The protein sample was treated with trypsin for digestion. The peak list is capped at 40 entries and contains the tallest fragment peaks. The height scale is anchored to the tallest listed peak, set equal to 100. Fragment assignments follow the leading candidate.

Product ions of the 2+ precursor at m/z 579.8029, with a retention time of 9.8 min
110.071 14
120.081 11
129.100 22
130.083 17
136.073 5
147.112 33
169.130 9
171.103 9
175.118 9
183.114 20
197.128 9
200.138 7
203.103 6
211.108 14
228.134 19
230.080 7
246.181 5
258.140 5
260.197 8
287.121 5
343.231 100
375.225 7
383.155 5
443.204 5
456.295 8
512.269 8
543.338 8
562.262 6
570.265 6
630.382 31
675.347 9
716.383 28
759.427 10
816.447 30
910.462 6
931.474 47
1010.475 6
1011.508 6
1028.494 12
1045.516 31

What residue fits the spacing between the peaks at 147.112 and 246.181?
Difference 99.069, in line with valine (V) (residue mass 99.068).

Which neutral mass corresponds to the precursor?
That works out to 1157.591 Da: (m/z − 1.00728) × 2.

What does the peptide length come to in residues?
Peptide length = 11 residues.

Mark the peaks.
147.11 is y(1) | 246.18 is y(2) | 343.23 is y(3) | 630.38 is y(6) | 759.43 is y(7) | 816.45 is y(8) | 931.47 is y(9) | 1045.52 is y(10) | 228.13 is b(2) | 1028.49 is y(10)-NH3 | 211.11 is b(2)-NH3 | 383.16 is b(4)-NH3 | 200.14 is a(2) | 197.13 is int(PV)

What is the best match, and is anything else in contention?
LNDGESSIPVK
Conf.: 99%

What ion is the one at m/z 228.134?
m/z 228.134 is assigned as b(2), that is, the first 2 residues (LN), charge 1+.